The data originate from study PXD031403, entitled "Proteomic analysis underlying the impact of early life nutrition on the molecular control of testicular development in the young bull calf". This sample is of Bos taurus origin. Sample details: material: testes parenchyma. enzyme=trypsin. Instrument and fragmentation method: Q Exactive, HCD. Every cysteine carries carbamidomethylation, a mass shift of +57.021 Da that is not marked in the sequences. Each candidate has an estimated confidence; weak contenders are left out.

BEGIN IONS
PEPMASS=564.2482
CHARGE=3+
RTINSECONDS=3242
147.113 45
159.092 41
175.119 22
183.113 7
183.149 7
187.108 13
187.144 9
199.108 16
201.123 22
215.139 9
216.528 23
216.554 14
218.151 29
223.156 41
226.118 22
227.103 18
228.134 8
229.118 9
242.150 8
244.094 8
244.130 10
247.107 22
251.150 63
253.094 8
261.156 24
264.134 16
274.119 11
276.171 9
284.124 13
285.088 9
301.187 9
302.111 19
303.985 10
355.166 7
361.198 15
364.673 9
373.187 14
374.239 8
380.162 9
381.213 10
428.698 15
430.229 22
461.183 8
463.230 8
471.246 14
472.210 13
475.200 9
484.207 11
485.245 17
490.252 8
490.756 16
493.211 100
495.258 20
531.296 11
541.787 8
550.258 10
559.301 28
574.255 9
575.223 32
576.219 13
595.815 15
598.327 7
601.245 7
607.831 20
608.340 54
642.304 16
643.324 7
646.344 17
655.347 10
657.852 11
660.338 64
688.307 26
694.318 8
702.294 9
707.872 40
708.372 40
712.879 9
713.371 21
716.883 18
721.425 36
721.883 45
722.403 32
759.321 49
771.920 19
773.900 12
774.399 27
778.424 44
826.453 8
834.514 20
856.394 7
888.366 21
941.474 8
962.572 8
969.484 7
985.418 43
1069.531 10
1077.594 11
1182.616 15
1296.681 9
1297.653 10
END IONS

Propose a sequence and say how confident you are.
QYWDIPEGTECHR
Estimated probability: 0.99
Runners-up: none in contention

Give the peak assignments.
Imm-W = 159.092, y1 = 175.119, a2 = 264.134, b2-H2O = 274.119, internal-PEG = 284.124, y6^2+ = 380.162, b3-NH3 = 461.183, y3 = 472.210, y8-H2O^2+ = 484.207, y8^2+ = 493.211, b4-H2O = 575.223, b4-NH3 = 576.219, y4 = 601.245, b5-H2O = 688.307, y5 = 702.294, y6 = 759.321, y7 = 888.366, y8 = 985.418
Further peaks fit a co-eluting peptide: FKAEHDQLLLNYAK, charge 3, m/z 563.97; its peaks: y1 = 147.113, y2 = 218.151, b2 = 276.171, y3 = 381.213, y4 = 495.258, y5 = 608.340, y6 = 721.425, y7 = 834.514, b7 = 856.394, y8 = 962.572, b8 = 969.484, y9 = 1077.594